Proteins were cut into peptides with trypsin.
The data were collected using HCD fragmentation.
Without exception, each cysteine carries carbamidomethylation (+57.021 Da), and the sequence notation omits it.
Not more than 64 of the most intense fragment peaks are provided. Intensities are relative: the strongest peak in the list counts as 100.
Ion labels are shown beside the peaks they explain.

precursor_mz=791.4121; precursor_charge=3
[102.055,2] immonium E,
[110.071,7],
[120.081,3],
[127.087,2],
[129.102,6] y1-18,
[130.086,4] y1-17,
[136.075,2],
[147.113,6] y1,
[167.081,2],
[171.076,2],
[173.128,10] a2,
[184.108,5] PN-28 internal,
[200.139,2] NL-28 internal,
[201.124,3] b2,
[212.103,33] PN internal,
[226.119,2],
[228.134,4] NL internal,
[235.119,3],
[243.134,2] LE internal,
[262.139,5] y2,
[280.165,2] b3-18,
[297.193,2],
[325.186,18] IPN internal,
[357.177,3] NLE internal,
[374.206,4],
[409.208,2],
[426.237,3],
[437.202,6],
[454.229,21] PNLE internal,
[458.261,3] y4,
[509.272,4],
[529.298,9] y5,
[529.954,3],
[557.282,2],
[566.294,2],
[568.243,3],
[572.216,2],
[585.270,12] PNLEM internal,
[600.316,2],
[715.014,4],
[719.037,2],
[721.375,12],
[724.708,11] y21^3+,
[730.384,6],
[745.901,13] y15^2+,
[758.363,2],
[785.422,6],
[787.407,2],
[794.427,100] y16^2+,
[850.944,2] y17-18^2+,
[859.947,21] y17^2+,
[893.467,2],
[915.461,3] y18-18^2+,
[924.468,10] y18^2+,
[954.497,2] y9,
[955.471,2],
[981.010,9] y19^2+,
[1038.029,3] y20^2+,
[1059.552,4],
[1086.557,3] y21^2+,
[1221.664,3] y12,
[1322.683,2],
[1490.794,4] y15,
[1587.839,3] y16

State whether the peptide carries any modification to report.
No, none.

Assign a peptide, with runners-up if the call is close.
SIPNLEMPPATGPLPRGDAPVDK (near certain, 99%)